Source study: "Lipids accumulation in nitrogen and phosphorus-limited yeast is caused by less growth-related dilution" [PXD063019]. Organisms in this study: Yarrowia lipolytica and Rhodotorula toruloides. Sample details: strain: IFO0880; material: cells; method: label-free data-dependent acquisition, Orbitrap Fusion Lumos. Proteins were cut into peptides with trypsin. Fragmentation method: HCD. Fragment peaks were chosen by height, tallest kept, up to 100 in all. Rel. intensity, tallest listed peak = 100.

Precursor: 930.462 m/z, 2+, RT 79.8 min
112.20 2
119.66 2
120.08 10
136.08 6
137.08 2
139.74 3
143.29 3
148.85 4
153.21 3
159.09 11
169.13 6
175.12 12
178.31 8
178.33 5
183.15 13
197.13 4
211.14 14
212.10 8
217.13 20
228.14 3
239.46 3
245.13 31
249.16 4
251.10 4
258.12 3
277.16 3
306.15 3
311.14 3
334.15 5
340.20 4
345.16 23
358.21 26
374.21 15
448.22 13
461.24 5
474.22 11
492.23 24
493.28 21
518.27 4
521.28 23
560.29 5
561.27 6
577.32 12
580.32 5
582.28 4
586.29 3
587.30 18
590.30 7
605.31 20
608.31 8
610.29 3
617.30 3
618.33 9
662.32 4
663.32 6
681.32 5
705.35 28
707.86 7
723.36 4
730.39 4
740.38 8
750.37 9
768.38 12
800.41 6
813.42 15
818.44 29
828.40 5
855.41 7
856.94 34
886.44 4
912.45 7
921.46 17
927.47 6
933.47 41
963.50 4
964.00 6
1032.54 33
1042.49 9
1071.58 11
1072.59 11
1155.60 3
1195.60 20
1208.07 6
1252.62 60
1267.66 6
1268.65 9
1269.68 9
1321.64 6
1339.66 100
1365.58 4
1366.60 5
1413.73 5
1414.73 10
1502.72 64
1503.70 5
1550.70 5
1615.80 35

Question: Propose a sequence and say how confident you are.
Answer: FPLYSGYVDISGISADR
Posterior probability: 0.99
Also possible: n/a

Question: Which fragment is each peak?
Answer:
y1: 175.12
y4: 448.22
y6: 618.33
y7: 705.35
y8: 818.44
y9: 933.47
y10: 1032.54
y11: 1195.60
y12: 1252.62
y13: 1339.66
y14: 1502.72
y15: 1615.80
y16++: 856.94
b2: 245.13
b3: 358.21
b4: 521.28
b5: 608.31
b7: 828.40
b8: 927.47
b9: 1042.49
y13-H2O: 1321.64
b3-H2O: 340.20
b5-H2O: 590.30
a2: 217.13
a4: 493.28
a5: 580.32
a7: 800.41
parent-H2O++: 921.46
int. PL-CO: 183.15
int. PL: 211.14
int. YS: 251.10
int. LY: 277.16
int. PLY: 374.21
int. PLYS: 461.24
int. PLYSG: 518.27
int. PLYSGY: 681.32
imm. F: 120.08
imm. Y: 136.08

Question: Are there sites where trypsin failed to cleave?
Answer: Zero missed sites.

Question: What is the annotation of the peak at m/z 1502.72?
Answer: The peak at m/z 1502.72 is the ion y14, which here means the last 14 residues (YSGYVDISGISADR), charge 1+.